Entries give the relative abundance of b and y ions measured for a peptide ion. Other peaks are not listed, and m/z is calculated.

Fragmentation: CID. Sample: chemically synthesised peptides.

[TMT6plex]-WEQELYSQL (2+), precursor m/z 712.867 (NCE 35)
260.160 ... 6% y2 / 347.193 ... 26% y3 / 416.250 ... 3% b1 / 510.256 ... 19% y4 / 545.292 ... 4% b2 /
623.340 ... 9% y5 / 673.351 ... 6% b3 / 752.383 ... 3% y6 / 802.393 ... 12% b4 / 880.441 ... 3% y7 /
915.477 ... 76% b5 / 1078.541 ... 100% b6 / 1165.573 ... 24% b7

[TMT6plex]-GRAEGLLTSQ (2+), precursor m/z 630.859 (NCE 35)
234.108 ... 22% y2 / 335.156 ... 15% y3 / 350.701 ... 11% b5^2 / 407.243 ... 18% b6^2 / 443.293 ... 31% b2 /
448.240 ... 7% y4 / 463.785 ... 44% b7^2 / 487.767 ... 18% y9^2 / 514.330 ... 67% b3 / 557.825 ... 100% b9^2 /
561.324 ... 7% y5 / 618.346 ... 18% y6 / 643.372 ... 31% b4 / 700.394 ... 5% b5 / 747.388 ... 5% y7 /
813.478 ... 20% b6 / 818.425 ... 2% y8 / 926.562 ... 44% b7 / 1027.610 ... 18% b8 / 1114.642 ... 16% b9

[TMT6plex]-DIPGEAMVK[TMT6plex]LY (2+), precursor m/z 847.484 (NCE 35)
345.197 ... 50% b1 / 458.281 ... 39% b2 / 555.334 ... 2% b3 / 612.355 ... 3% b4 / 618.847 ... 3% y9^2 /
652.423 ... 14% y3 / 675.389 ... 3% y10^2 / 700.405 ... 47% b9^2 / 741.398 ... 12% b5 / 751.492 ... 8% y4 /
756.947 ... 96% b10^2 / 812.435 ... 7% b6 / 882.532 ... 7% y5 / 943.476 ... 10% b7 / 953.569 ... 17% y6 /
1042.544 ... 10% b8 / 1082.612 ... 3% y7 / 1139.633 ... 6% y8 / 1236.686 ... 100% y9 / 1349.770 ... 13% y10

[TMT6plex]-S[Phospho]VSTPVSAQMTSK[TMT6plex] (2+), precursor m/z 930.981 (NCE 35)
376.276 ... 18% y1 / 397.169 ... 11% b1 / 447.749 ... 2% y6^2 / 463.308 ... 14% y2 / 496.237 ... 3% b2 /
564.355 ... 11% y3 / 583.269 ... 2% b3 / 639.850 ... 4% y10^2 / 684.317 ... 5% b4 / 695.396 ... 14% y4 /
781.369 ... 3% b5 / 823.455 ... 14% y5 / 880.438 ... 15% b6 / 894.492 ... 15% y6 / 981.524 ... 28% y7 /
1080.592 ... 3% y8 / 1166.566 ... 6% b9 / 1177.645 ... 100% y9 / 1278.693 ... 14% y10 / 1297.606 ... 3% b10 /
1365.724 ... 18% y11 / 1464.793 ... 9% y12 / 1485.686 ... 2% b12

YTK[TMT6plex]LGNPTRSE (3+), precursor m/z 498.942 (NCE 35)
235.092 ... 2% y2 / 265.118 ... 3% b2 / 295.151 ... 23% y5^2 / 311.692 ... 3% b3^2 / 352.172 ... 4% y6^2 /
368.234 ... 5% b4^2 / 391.194 ... 2% y3 / 396.744 ... 10% b5^2 / 437.225 ... 6% y8^2 / 453.766 ... 16% b6^2 /
492.241 ... 4% y4 / 589.294 ... 100% y5 / 615.854 ... 19% y9^2 / 622.376 ... 18% b3 / 630.867 ... 5% b9^2 /
666.378 ... 4% y10^2 / 674.383 ... 3% b10^2 / 703.337 ... 27% y6 / 735.460 ... 2% b4 / 760.358 ... 23% y7 /
792.482 ... 5% b5 / 873.442 ... 1% y8 / 906.525 ... 5% b6

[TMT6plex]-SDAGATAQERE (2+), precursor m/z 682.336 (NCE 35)
304.162 ... 14% y2 / 317.202 ... 7% b1 / 431.207 ... 4% y8^2 / 432.229 ... 79% b2 / 433.204 ... 16% y3 /
503.266 ... 12% b3 / 524.239 ... 3% y10^2 / 560.288 ... 12% b4 / 561.263 ... 8% y4 / 608.810 ... 58% b10^2 /
631.325 ... 29% b5 / 632.300 ... 19% y5 / 732.373 ... 18% b6 / 733.348 ... 16% y6 / 803.410 ... 23% b7 /
804.385 ... 11% y7 / 861.406 ... 22% y8 / 931.468 ... 21% b8 / 932.443 ... 100% y9 / 1047.470 ... 12% y10 /
1060.511 ... 23% b9

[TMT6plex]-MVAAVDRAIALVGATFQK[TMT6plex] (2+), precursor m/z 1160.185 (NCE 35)
361.211 ... 8% b1 / 376.276 ... 36% y1 / 460.279 ... 10% b2 / 504.334 ... 13% y2 / 531.316 ... 13% b3 /
578.839 ... 3% b9^2 / 582.353 ... 1% y9^2 / 602.353 ... 18% b4 / 614.358 ... 6% b10^2 / 651.403 ... 17% y3 /
670.900 ... 8% b11^2 / 674.414 ... 20% y11^2 / 701.422 ... 17% b5 / 720.434 ... 7% b12^2 / 748.945 ... 8% b13^2 /
752.450 ... 100% y4 / 784.463 ... 14% b14^2 / 809.978 ... 8% y13^2 / 816.449 ... 43% b6 / 823.488 ... 11% y5 /
834.987 ... 3% b15^2 / 859.512 ... 13% y14^2 / 880.509 ... 71% y6 / 895.030 ... 7% y15^2 / 908.521 ... 3% b16^2 /
930.549 ... 29% y16^2 / 972.550 ... 49% b7 / 979.577 ... 48% y7 / 980.083 ... 16% y17^2 / 1043.587 ... 14% b8 /
1092.661 ... 30% y8 / 1163.699 ... 1% y9 / 1227.708 ... 34% b10 / 1276.783 ... 11% y10 / 1340.792 ... 25% b11 /
1347.820 ... 18% y11 / 1439.861 ... 41% b12 / 1496.882 ... 9% b13 / 1503.921 ... 32% y12 / 1567.919 ... 11% b14 /
1618.948 ... 4% y13 / 1668.967 ... 6% b15 / 1718.016 ... 5% y14 / 1789.053 ... 7% y15 / 1816.035 ... 9% b16 /
1860.090 ... 8% y16 / 1944.094 ... 11% b17 / 1959.159 ... 4% y17

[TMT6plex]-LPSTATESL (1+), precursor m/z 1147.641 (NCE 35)
343.254 ... 13% b1 / 440.307 ... 6% b2 / 527.339 ... 9% b3 / 621.309 ... 2% y6 / 628.387 ... 20% b4 /
699.424 ... 32% b5 / 800.472 ... 28% b6 / 805.394 ... 95% y8 / 929.514 ... 100% b7 / 1016.546 ... 63% b8

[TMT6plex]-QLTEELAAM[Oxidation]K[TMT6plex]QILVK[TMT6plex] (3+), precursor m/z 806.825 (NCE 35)
376.276 ... 100% y1 / 475.344 ... 50% y2 / 588.428 ... 100% y3 / 701.512 ... 100% y4 / 830.446 ... 50% b5 /
859.536 ... 100% y11^2 / 916.024 ... 50% b12^2 / 943.530 ... 50% b6 / 972.566 ... 50% b13^2 / 974.581 ... 50% y13^2 /
1014.567 ... 50% b7 / 1022.100 ... 50% b14^2 / 1031.123 ... 100% y14^2

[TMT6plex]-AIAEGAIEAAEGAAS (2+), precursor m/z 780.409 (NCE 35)
614.371 ... 17% b4 / 671.393 ... 33% b5 / 705.305 ... 33% y8 / 742.430 ... 67% b6 / 855.514 ... 100% b7 /
984.556 ... 83% b8 / 1055.593 ... 100% b9 / 1126.631 ... 100% b10 / 1255.673 ... 83% b11 / 1312.695 ... 33% b12 /
1383.732 ... 33% b13

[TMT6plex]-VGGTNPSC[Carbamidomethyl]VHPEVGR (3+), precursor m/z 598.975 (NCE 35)
175.119 ... 1% y1 / 230.629 ... 5% y4^2 / 232.140 ... 3% y2 / 279.156 ... 2% y5^2 / 329.239 ... 4% b1 /
331.209 ... 8% y3 / 347.685 ... 10% y6^2 / 386.260 ... 2% b2 / 397.219 ... 2% y7^2 / 443.282 ... 2% b3 /
460.251 ... 5% y4 / 477.235 ... 5% y8^2 / 544.329 ... 5% b4 / 557.304 ... 100% y5 / 569.277 ... 25% y10^2 /
619.811 ... 30% b10^2 / 626.299 ... 1% y11^2 / 658.372 ... 47% b5 / 668.337 ... 2% b11^2 / 676.822 ... 3% y12^2 /
694.363 ... 33% y6 / 705.333 ... 2% y13^2 / 732.859 ... 11% b12^2 / 733.844 ... 11% y14^2 / 755.425 ... 1% b6 /
782.393 ... 5% b13^2 / 793.432 ... 13% y7 / 810.904 ... 4% b14^2 / 842.457 ... 6% b7 / 953.462 ... 10% y8 /
1002.488 ... 6% b8 / 1040.494 ... 3% y9 / 1101.556 ... 19% b9 / 1137.547 ... 2% y10

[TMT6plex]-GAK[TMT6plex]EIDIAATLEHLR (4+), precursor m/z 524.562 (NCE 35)
175.119 ... 4% y1 / 213.135 ... 3% y3^2 / 288.203 ... 5% y2 / 334.198 ... 7% y5^2 / 358.229 ... 6% b2 /
380.212 ... 1% y10^3 / 417.907 ... 1% y11^3 / 420.240 ... 16% y7^2 / 422.768 ... 14% b4^2 / 425.262 ... 18% y3 /
455.759 ... 7% y8^2 / 460.921 ... 4% y12^3 / 479.310 ... 7% b5^2 / 512.301 ... 5% y9^2 / 536.824 ... 100% b6^2 /
554.305 ... 38% y4 / 569.814 ... 2% y10^2 / 593.366 ... 72% b7^2 / 603.349 ... 12% b13^3 / 626.356 ... 1% y11^2 /
628.884 ... 69% b8^2 / 641.043 ... 7% b14^3 / 664.403 ... 49% b9^2 / 667.389 ... 20% y5 / 715.487 ... 18% b3 /
768.436 ... 16% y6 / 771.469 ... 3% b11^2 / 835.990 ... 6% b12^2 / 839.473 ... 11% y7 / 910.510 ... 3% y8

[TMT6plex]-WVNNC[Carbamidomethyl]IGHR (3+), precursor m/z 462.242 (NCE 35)
156.593 ... 1% y2^2 / 175.119 ... 8% y1 / 185.103 ... 4% y3^2 / 241.645 ... 3% y4^2 / 312.178 ... 8% y2 /
321.661 ... 7% y5^2 / 369.199 ... 100% y3 / 378.682 ... 8% y6^2 / 416.250 ... 9% b1 / 435.704 ... 14% y7^2 /
482.283 ... 47% y4 / 485.238 ... 3% y8^2 / 515.318 ... 20% b2 / 605.803 ... 12% b8^2 / 629.361 ... 23% b3 /
642.314 ... 14% y5 / 743.404 ... 12% b4 / 756.357 ... 4% y6 / 903.434 ... 10% b5 / 1016.518 ... 1% b6

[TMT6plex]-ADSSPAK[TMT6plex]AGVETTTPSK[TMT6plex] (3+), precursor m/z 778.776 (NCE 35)
301.207 ... 8% b1 / 331.208 ... 1% y4^2 / 376.276 ... 18% y1 / 416.234 ... 48% b2 / 463.308 ... 6% y2 /
503.266 ... 10% b3 / 558.327 ... 42% b7^2 / 560.361 ... 100% y3 / 590.298 ... 16% b4 / 593.845 ... 30% b8^2 /
622.356 ... 32% b9^2 / 661.408 ... 33% y4 / 671.890 ... 37% b10^2 / 687.351 ... 2% b5 / 736.411 ... 59% b11^2 /
758.388 ... 30% b6 / 762.456 ... 24% y5 / 786.935 ... 24% b12^2 / 788.969 ... 8% y11^2 / 824.488 ... 2% y12^2 /
837.459 ... 19% b13^2 / 863.504 ... 38% y6 / 873.014 ... 41% y13^2 / 887.983 ... 62% b14^2 / 916.530 ... 15% y14^2 /
936.509 ... 1% b15^2 / 960.046 ... 92% y15^2 / 980.025 ... 8% b16^2 / 992.546 ... 28% y7 / 1017.560 ... 16% y16^2 /
1091.615 ... 16% y8 / 1115.646 ... 3% b7 / 1148.636 ... 17% y9 / 1186.683 ... 4% b8 / 1219.673 ... 10% y10 /
1243.705 ... 1% b9 / 1342.773 ... 3% b10 / 1471.816 ... 1% b11 / 1572.863 ... 1% b12 / 1774.959 ... 1% b14